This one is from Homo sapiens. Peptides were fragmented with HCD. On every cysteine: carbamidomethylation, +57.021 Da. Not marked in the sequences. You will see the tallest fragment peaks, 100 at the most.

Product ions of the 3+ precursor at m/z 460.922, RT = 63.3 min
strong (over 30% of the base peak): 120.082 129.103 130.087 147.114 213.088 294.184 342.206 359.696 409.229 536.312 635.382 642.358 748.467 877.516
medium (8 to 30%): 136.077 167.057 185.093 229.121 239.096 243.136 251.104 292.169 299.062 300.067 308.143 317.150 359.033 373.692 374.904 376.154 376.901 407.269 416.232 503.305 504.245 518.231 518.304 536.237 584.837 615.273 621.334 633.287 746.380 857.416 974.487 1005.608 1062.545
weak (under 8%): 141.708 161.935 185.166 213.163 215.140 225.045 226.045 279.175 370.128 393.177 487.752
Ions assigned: y1+ +K (147.114), y2+ +F (294.184), y3+ +L (407.269), y4+ +E (536.312), y5+ +V (635.382), y6+ +L (748.467), y7+ +E (877.516), y8+ +K (1005.608), y8++ (503.305), y9++ +Y (584.837), y10++ +D (642.358), b2+ +PD (213.088), b3+ +Y (376.154), b4+ +K (504.245), b5+ +E (633.287), b5++ (317.150), b6+ +L (746.380), b6++ (373.692), b8+ +VE (974.487), b8++ (487.752), y1-H2O+ (129.103), y1-NH3+ (130.087), y4-H2O+ (518.304), b5-H2O++ (308.143), a2+ (185.093), int. LV-CO (185.166), int. LV (213.163), int. EL-CO (215.140), int. VE (229.121), int. EL (243.136), int. YK (292.169), int. ELV (342.206), int. DYKE (536.237), Imm-F (120.082), Imm-Y (136.077)
Proposed peptide: PDYKELVELFK, probability 0.99
Mods: none; Theoretical neutral mass: 1379.7337 Da; Bond coverage: 10 of 10; Organism: Homo sapiens; Neutral mass: 1379.744 Da